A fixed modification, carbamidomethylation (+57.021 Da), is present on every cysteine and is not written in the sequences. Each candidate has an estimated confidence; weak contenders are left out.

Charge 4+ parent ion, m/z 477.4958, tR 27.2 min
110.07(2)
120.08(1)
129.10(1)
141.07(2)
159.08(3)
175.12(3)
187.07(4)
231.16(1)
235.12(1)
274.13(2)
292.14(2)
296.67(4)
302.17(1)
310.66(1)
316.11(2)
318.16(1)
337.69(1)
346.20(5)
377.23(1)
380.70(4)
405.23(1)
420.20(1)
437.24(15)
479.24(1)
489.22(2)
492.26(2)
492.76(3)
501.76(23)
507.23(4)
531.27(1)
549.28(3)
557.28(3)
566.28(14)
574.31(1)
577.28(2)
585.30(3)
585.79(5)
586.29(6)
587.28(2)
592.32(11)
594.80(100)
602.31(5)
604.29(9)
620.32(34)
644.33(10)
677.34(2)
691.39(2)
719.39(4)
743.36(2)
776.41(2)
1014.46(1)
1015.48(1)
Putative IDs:
* GPHLSGAVGEEIRPSMNR	0.99
PTMs: none
Precursor mass error: +3.2 ppm
Intensity explained: 91%
Bonds covered: 14 of 17
Source protein: GRB2-related adapter protein 2 (GRAP2, O75791)
Position in protein: 167-184
Protein's organism: Homo sapiens
Precursor neutral mass: 1905.954 Da
Annotation: immonium H at 110.07, internal GE-CO at 159.08, y1 at 175.12, internal GE at 187.07, internal PH at 235.12, b3-H2O at 274.13, b3 at 292.14, b7++ at 310.66, internal GEE at 316.11, a4 at 377.23, y6++ at 380.70, b4 at 405.23, y3 at 420.20, y7++ at 437.24, y4-H2O at 489.22, b5 at 492.26, y8-H2O++ at 492.76, y8++ at 501.76, y4 at 507.23, b6-H2O at 531.27, b6 at 549.28, y9-H2O++ at 557.28, y9++ at 566.28, y10-H2O++ at 585.79, y10-H2O++ iso1 at 586.29, a7 at 592.32, y10++ at 594.80, b7-H2O at 602.31, y5 at 604.29, b7 at 620.32, y11++ at 644.33, a8 at 691.39, b8 at 719.39, y6-NH3 at 743.36, b9 at 776.41

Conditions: The sample under study is from Homo sapiens. Precursor fragmentation: HCD.